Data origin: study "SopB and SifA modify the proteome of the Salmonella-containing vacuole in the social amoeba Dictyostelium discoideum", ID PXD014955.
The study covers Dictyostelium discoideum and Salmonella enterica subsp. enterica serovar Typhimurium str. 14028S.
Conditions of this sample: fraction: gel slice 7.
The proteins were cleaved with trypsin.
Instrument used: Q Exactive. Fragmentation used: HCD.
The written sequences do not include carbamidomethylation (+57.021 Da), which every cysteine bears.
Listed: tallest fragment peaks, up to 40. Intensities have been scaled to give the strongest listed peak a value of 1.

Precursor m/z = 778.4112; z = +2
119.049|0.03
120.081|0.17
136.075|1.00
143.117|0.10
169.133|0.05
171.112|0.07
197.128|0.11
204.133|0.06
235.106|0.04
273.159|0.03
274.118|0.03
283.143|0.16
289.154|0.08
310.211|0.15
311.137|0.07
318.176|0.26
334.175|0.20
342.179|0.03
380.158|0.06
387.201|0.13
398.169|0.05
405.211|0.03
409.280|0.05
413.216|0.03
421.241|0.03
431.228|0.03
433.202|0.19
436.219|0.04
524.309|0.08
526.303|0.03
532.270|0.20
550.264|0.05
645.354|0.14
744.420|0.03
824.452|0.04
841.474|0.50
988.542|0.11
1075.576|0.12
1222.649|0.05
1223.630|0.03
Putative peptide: not identified